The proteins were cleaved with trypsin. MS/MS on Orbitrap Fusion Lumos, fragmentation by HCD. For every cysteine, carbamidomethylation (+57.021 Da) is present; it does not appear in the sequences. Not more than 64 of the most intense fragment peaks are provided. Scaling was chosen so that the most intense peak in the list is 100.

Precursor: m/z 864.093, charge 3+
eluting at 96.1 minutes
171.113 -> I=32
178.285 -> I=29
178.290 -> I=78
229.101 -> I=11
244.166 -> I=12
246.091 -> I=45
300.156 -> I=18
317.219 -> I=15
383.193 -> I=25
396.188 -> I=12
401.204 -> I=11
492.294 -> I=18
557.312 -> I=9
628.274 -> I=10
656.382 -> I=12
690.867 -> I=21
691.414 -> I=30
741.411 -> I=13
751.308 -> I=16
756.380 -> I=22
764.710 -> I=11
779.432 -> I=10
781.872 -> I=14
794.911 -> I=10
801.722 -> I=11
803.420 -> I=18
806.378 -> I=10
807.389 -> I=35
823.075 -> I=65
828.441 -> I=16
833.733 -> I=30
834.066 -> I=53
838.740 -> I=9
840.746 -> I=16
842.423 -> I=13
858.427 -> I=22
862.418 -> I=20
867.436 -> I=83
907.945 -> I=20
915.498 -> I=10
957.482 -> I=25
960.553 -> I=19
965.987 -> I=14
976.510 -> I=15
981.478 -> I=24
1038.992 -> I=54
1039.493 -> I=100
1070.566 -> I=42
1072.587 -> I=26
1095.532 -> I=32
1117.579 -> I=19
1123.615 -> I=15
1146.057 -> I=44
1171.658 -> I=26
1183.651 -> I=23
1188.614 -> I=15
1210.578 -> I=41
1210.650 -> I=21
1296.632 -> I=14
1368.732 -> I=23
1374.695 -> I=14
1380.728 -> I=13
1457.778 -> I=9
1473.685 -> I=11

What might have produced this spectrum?
AVETIDFMTAHWAHLPYDFLGR - very high, 99%

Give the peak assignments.
171.113 is b(2), 300.156 is b(3), 383.193 is b(4)-H2O, 401.204 is b(4), 492.294 is y(4), 756.380 is y(12) 2+, 807.389 is y(20) 3+, 842.423 is y(14) 2+, 862.418 is b(15) 2+, 867.436 is y(7), 907.945 is y(15) 2+, 981.478 is y(16) 2+, 1038.992 is y(17) 2+, 1039.493 is y(17) 2+ isotope, 1095.532 is y(18) 2+, 1117.579 is y(9), 1146.057 is y(19) 2+, 1188.614 is y(10), 1210.578 is y(20) 2+, 1374.695 is y(11), 1473.685 is b(13)